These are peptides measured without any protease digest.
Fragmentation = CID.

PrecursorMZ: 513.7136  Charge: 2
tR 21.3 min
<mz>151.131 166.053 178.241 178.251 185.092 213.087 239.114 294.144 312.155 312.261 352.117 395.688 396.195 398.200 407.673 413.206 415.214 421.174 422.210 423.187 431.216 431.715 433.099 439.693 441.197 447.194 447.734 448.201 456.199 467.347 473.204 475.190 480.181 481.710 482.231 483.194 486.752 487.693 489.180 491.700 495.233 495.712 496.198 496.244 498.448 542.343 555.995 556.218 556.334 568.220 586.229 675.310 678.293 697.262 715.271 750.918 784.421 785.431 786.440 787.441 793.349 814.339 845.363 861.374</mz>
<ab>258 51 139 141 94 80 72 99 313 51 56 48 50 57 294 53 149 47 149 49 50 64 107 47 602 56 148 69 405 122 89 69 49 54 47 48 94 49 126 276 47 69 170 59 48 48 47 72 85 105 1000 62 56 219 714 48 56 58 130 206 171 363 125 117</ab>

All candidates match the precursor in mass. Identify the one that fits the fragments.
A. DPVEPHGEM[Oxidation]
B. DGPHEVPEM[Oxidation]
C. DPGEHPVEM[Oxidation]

A fits best.

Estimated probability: 0.99
Marked peaks:
y1 166.053
y3 352.117
y4 489.180
y5 586.229
y6 715.271
y7 814.339
y7++ 407.673
y8++ 456.199
b2 213.087
b3 312.155
b4 441.197
b6 675.310
b8 861.374
y5-H2O 568.220
y6-H2O 697.262
y8-H2O++ 447.194
b3-H2O 294.144
b4-H2O 423.187
a2 185.092
a4 413.206
precursor-CH4SO++ 481.710